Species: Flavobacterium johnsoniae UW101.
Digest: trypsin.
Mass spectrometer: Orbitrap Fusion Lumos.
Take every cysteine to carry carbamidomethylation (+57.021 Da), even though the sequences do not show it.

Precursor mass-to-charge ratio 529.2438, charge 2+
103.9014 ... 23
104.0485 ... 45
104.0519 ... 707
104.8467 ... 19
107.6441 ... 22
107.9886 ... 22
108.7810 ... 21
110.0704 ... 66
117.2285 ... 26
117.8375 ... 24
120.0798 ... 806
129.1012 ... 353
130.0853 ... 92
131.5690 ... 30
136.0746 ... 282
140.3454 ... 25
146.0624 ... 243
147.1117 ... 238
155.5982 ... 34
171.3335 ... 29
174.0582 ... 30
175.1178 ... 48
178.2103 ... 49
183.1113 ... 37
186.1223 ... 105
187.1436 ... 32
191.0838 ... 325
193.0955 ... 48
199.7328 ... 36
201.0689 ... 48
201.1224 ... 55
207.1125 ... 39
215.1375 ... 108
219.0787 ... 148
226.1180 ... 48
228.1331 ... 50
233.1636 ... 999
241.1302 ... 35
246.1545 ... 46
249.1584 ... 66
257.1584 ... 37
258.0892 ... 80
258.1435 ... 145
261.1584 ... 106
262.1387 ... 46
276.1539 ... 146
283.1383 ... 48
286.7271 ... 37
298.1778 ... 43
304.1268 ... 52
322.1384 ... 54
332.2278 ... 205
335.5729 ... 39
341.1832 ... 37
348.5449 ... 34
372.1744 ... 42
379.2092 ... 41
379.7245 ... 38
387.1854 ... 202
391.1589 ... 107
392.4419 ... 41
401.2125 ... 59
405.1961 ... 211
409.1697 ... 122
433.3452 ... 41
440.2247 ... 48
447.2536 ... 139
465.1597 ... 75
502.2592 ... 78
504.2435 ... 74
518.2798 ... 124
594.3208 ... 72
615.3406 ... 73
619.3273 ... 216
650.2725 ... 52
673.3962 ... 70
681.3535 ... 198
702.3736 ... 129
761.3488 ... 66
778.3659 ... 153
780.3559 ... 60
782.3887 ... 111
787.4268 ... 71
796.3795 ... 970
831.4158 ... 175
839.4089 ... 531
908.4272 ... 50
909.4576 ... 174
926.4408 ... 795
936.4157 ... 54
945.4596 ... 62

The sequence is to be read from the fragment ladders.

In neutral form, the 2+ precursor at m/z 529.2438 has a mass of 1056.473 Da.

Take water plus a proton (19.018) as the start and read the y series from the C-terminus:
y1 147.1117: +128.0939 = K
y2 276.1539: +129.0422 = E
y3 405.1961: +129.0422 = E
y4 518.2798: +113.0837 = L/I
y5 619.3273: +101.0475 = T
y6 782.3887: +163.0614 = Y
y7 839.4089: +57.0202 = G
y8 926.4408: +87.0319 = S
What remains between the final y ion and the whole peptide (MH+)? 131.04 = M

The matching peptide is MSGYTIEEK; 1056.480 Da is its calculated mass. Telling L from I takes more than these masses.

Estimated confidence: 99%
Fragment ions: y1 = 147.1117; y2 = 276.1539; y3 = 405.1961; y4 = 518.2798; y5 = 619.3273; y6 = 782.3887; y7 = 839.4089; y8 = 926.4408; b2 = 219.0787; y1-H2O = 129.1012; y1-NH3 = 130.0853; y2-H2O = 258.1435; y3-H2O = 387.1854; y8-H2O = 908.4272; b2-H2O = 201.0689; b3-H2O = 258.0892; a2 = 191.0838; int(GYT-H2O) = 304.1268; int(GYT) = 322.1384; int(IEE) = 372.1744; int(SGYT) = 409.1697; imm M = 104.0519; imm Y = 136.0746